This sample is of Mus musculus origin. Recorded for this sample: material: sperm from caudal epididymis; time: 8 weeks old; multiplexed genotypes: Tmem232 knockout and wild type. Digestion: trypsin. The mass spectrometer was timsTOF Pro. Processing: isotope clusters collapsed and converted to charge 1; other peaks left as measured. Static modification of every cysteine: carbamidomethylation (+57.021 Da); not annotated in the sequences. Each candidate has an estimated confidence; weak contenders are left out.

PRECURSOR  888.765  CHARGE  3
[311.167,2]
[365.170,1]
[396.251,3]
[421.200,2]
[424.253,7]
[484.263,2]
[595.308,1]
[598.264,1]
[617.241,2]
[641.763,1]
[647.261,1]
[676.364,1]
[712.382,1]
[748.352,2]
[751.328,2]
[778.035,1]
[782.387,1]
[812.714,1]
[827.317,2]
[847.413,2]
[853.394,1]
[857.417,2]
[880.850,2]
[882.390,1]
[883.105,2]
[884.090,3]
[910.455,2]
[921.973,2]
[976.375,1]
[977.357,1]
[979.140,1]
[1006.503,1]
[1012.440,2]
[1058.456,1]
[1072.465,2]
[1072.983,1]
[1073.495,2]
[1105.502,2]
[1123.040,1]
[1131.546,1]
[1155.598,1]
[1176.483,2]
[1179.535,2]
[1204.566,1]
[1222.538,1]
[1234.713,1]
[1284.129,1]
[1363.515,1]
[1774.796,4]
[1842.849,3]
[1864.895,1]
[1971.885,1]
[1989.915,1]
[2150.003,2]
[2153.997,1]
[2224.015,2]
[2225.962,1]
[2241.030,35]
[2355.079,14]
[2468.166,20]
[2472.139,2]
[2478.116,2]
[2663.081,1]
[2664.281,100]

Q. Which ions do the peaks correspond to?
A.
| m/z | ion |
|---|---|
| 847.413 | y8 |
| 1105.502 | y10 +EE |
| 1204.566 | y11 +V |
| 751.328 | y13^2 +CH |
| 857.417 | y15^2 +VI |
| 1842.849 | y16 +E |
| 1971.885 | y17 +E |
| 2241.030 | y20 +PAT |
| 2355.079 | y21 +N |
| 2468.166 | y22 +L |
| 1284.129 | y23^2 +V |
| 424.253 | b4 |
| 1989.915 | b18 |
| 2224.015 | y20-17 |
| 676.364 | b7-17 |
| 883.105 | precursor-17^3 |
| 2664.281 | precursor |

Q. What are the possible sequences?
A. PVLNPATEEVICHVEEGDKADVDK - confident, 99%